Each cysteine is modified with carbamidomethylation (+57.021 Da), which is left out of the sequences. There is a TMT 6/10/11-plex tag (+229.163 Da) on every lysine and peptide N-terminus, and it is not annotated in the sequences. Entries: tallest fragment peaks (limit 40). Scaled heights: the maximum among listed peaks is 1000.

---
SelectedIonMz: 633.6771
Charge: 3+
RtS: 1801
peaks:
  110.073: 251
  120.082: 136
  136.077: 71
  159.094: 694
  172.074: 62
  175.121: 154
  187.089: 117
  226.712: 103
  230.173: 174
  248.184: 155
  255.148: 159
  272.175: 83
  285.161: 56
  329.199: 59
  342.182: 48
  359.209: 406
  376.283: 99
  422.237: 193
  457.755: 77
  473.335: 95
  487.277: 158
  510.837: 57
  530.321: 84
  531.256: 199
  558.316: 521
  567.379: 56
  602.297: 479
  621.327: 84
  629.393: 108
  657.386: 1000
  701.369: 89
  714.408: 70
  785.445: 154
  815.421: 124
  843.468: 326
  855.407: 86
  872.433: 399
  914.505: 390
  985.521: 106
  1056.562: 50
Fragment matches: 175.121 (y1 +R), 272.175 (y2 +P), 531.256 (y5 +GDS), 602.297 (y6 +A), 701.369 (y7 +V), 872.433 (y9 +GN), 985.521 (y10 +L), 1056.562 (y11 +A), 487.277 (b2 +EQ), 558.316 (b3 +A), 657.386 (b4 +V), 843.468 (b5 +W), 914.505 (b6 +A), 255.148 (y2-NH3), 342.182 (y3-NH3), 855.407 (y9-NH3), 530.321 (a3), 629.393 (a4), 172.074 (GN internal), 285.161 (LGN internal), 159.094 (Imm-W), 230.173 (intact tag)
Ranked matches:
  EQAVWALGNVAGDSPR (very high)
Modifications: only the fixed ones
Monoisotopic mass: 1897.9849 Da
Intensity explained: 70%
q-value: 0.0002
Precursor neutral mass: 1898.009 Da
Residues whose order the peaks leave open: E1-Q2, G8-N9, G12-S14

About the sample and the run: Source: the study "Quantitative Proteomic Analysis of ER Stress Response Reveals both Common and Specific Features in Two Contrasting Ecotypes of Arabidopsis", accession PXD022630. The biological material was derived from Arabidopsis thaliana. Sample conditions: material: whole seedlings. Protein cleavage by trypsin. MS2 spectra: HCD, acquired on Q Exactive.